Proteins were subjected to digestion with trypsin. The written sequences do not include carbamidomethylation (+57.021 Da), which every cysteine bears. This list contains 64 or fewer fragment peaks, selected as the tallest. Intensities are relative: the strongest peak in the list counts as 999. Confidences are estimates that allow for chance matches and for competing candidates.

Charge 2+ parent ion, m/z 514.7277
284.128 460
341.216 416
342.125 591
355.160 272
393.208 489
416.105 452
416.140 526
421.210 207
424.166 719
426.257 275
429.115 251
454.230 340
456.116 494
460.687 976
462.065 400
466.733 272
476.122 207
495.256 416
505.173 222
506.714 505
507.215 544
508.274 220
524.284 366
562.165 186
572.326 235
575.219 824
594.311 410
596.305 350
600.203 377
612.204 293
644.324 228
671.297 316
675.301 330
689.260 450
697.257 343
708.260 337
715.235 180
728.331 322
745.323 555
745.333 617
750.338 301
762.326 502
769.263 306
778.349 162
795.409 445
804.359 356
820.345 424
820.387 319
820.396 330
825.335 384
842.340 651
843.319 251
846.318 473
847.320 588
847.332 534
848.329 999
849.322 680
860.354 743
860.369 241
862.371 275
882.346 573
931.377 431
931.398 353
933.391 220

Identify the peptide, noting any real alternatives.
#1 PADAVY(+79.97)GQK | 99%

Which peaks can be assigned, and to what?
* 575.219 = y4
* 745.333 = y6
* 860.354 = y7
* 931.398 = y8
* 284.128 = b3
* 355.160 = b4
* 454.230 = b5
* 697.257 = b6
* 882.346 = b8
* 842.340 = y7-H2O
* 843.319 = y7-NH3
* 429.115 = int(Y(+79.97)GQ)

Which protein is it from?
Ras GTPase-activating protein-binding protein 1 (G3BP1, Q13283), residues 51 to 59.

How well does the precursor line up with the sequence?
Taking 514.7261 as the calculated m/z, the error equals +3.2 ppm.

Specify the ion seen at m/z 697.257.
m/z 697.257 is due to b6, that is, the first 6 residues (PADAVY), charge 1+.